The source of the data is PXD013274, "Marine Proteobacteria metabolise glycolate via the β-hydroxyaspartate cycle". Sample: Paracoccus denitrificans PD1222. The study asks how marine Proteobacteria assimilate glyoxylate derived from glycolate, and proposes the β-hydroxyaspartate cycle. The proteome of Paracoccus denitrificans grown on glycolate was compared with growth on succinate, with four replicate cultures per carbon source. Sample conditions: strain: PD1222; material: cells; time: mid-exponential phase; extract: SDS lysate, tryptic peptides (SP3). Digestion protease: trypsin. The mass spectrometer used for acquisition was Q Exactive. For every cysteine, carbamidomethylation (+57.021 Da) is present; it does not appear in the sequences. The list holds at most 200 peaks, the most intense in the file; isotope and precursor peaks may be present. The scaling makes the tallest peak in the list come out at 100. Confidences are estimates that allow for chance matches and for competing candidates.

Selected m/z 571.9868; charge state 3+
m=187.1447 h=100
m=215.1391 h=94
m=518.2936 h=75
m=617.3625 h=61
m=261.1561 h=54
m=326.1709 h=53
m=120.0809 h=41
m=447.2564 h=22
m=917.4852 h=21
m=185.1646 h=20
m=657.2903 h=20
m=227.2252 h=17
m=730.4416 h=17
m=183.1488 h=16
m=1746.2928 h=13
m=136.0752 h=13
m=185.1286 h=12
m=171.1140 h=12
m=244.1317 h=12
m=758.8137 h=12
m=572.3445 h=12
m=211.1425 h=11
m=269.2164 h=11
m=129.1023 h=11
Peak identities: 261.1561 [y2 +NK], 447.2564 [y4 +SV], 518.2936 [y5 +A], 617.3625 [y6 +V], 730.4416 [y7 +I], 215.1391 [b2 +TL], 129.1023 [y1-H2O], 244.1317 [y2-NH3], 187.1447 [a2], 171.1140 [int VA], 183.1488 [int LP-CO], 185.1286 [int AI], 211.1425 [int LP], 326.1709 [int PLD], 657.2903 [int PLDMEA]
Matches:
1. TLLPLDMEAIVASVNK (probable)
Modifications: none
Theoretical neutral mass: 1712.9383 Da
Matched intensity: 78%
Backbone bonds with an ion: 6 of 15
Protein: 3-methyl-2-oxobutanoate dehydrogenase (2-methylpropanoyl-transferring) (Pden_4758, A1BBC5)
Position in protein: 251-266
Protein's organism: Paracoccus denitrificans
Precursor neutral mass: 1712.939 Da